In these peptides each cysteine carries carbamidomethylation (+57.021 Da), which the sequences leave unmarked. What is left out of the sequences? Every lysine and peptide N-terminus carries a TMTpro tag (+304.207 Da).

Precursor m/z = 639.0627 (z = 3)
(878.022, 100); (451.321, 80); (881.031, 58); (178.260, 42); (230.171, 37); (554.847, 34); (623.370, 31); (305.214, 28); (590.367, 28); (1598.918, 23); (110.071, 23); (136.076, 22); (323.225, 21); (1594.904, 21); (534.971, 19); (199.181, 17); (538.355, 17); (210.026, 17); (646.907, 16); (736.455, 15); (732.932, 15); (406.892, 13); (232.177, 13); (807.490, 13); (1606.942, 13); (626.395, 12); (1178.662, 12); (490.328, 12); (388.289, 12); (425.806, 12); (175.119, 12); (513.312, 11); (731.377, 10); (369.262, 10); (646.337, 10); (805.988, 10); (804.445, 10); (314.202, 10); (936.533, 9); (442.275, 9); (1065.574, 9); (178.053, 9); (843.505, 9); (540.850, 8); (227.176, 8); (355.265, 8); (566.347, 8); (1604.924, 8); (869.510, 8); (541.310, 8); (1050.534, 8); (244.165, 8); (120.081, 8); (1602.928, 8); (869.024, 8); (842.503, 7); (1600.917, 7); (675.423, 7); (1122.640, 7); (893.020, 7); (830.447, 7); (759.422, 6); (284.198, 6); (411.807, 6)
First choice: KLEEAERK
Est. probability: 0.80
Also possible: KIEEERAK 0.20
Another sequence also explains some of the peaks.
Explained peaks (first sequence): 451.321 -> y1 +K | 736.455 -> y3 +ER | 807.490 -> y4 +A | 936.533 -> y5 +E | 1065.574 -> y6 +E | 1178.662 -> y7 +L | 369.262 -> b1^2+ +K | 425.806 -> b2^2+ +L | 490.328 -> b3^2+ +E | 554.847 -> b4^2+ +E | 590.367 -> b5^2+ +A | 732.932 -> b7^2+ +ER | 305.214 -> intact tag

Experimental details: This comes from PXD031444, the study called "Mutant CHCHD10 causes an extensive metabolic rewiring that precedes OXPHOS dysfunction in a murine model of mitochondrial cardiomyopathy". Species of origin: Mus musculus. Conditions of this sample: material: heart. Proteolytic enzyme: trypsin. The peptide ions were fragmented by HCD; the mass spectrometer was Orbitrap Fusion Lumos.